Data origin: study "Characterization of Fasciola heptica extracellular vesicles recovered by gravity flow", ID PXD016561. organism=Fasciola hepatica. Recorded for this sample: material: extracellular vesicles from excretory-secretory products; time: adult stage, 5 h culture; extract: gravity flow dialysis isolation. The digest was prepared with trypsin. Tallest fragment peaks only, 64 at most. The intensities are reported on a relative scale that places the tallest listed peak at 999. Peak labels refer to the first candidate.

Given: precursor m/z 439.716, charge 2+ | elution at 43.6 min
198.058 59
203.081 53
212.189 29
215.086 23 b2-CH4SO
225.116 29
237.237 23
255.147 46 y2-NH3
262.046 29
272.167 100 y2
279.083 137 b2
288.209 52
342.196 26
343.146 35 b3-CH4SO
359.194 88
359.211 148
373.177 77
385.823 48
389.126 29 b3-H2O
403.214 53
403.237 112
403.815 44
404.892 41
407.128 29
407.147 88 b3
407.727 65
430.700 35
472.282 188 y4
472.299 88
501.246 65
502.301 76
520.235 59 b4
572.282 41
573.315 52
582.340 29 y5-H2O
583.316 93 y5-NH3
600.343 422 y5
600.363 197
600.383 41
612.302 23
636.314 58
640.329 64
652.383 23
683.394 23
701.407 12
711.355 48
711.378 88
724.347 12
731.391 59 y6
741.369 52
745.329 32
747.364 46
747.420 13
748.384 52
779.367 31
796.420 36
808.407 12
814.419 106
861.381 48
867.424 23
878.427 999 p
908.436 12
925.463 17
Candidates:
* M[Oxidation]MQLSPR (fairly confident, 90%)
* MM[Oxidation]QLSPR (doubtful, 5%)
The fragments leave the site open.
Share of listed intensity explained: 49%
Taxon: Fasciola hepatica
Observed mass: 877.417 Da
Order not shown by the fragments: P6-R7